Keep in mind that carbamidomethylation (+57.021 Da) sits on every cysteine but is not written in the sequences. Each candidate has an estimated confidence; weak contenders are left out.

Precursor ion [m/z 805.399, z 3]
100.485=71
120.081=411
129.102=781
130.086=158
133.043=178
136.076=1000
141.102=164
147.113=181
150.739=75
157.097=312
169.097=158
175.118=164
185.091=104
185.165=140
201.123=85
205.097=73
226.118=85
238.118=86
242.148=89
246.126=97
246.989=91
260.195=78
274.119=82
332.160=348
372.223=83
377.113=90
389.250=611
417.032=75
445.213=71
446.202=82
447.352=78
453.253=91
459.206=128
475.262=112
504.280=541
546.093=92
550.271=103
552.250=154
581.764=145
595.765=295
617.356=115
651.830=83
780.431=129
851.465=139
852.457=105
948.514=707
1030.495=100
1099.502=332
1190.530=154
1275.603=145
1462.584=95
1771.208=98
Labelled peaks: 147.113 = y1 +K, 389.250 = y3 +NK, 504.280 = y4 +N(+0.98), 617.356 = y5 +L, 780.431 = y6 +Y, 851.465 = y7 +A, 948.514 = y8 +P, 185.091 = b2 +SP, 459.206 = b8²⁺, 1030.495 = b9 +I, 1190.530 = b10 +C, 595.765 = b10²⁺, 129.102 = y1-H2O, 130.086 = y1-NH3, 372.223 = y3-NH3, 238.118 = b3-H2O, 157.097 = a2, 141.102 = internal-PA-CO, 169.097 = internal-PA, 246.126 = internal-IC-CO, 274.119 = internal-IC, 332.160 = internal-YPA, 550.271 = internal-ICIY, 120.081 = imm(F), 133.043 = imm(C(cam)), 136.076 = imm(Y)
Candidate: SPADQDRFICIYPAYLN(+0.98)NKK
Match probability: 0.98
Lower-ranked matches: -
Modifications: deamidation on N17
Elemental formula: C108H164N28O33S
Bonds covered: 11 of 19
Species: Homo sapiens

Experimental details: The analysed material came from Homo sapiens. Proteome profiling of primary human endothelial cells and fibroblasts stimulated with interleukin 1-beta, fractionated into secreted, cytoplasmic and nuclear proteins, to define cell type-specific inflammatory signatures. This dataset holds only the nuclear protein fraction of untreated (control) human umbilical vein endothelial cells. Conditions of this sample: strain: primary human umbilical vein endothelial cells (HUVEC); material: cells; extract: nuclear protein fraction; treatment: untreated control; method: Q Exactive, data-dependent label-free. For digestion, trypsin was used. Ions fragmented via HCD.